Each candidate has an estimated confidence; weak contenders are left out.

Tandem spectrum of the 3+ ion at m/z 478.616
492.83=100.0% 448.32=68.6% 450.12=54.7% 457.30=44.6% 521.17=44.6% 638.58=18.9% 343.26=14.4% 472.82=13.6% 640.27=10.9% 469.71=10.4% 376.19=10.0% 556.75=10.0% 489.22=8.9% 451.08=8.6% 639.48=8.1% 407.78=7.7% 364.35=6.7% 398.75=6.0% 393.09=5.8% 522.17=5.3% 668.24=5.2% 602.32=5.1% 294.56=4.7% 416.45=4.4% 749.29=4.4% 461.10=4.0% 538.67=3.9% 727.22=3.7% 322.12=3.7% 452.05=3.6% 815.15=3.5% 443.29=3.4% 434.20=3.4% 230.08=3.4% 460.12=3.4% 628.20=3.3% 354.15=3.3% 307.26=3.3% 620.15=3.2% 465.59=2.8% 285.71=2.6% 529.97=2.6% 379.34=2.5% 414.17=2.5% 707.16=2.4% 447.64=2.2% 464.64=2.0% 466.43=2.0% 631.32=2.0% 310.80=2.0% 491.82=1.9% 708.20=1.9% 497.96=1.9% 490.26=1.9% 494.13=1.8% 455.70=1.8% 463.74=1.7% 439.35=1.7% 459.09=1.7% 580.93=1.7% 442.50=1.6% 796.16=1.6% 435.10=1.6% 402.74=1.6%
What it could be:
1. [TMT6plex]-EVVAVSVAGAFR (99%)
Mods: a TMT 6/10/11-plex tag on the N-terminus; Chemical formula: C62[13C]4H109N16[15N]O18; Theoretical neutral mass: 1432.8241 Da; Cleavages seen: 8 of 11; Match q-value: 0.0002; Source protein: Atlastin-1 (Atl1, Q8BH66); Protein's organism: Mus musculus; Neutral mass: 1432.826 Da
Annotation: 492.83 [b8^2], 448.32 [b7-H2O^2], 450.12 [y4], 457.30 [b7^2], 521.17 [y5], 472.82 [p-H2O^3], 376.19 [y3-NH3], 556.75 [b10^2], 489.22 [y10^2], 451.08 [y4 M+1], 393.09 [y3], 522.17 [y5 M+1], 727.22 [b5], 322.12 [y2], 628.20 [b4], 354.15 [y7^2], 620.15 [y6], 707.16 [y7]

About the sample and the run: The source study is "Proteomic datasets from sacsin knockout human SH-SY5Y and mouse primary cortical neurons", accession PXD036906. The sample was obtained from Mus musculus. Enzymatic digestion was performed using trypsin. Fragmentation was carried out by CID. Low-resolution MS/MS; allow 0.5 m/z on fragment masses.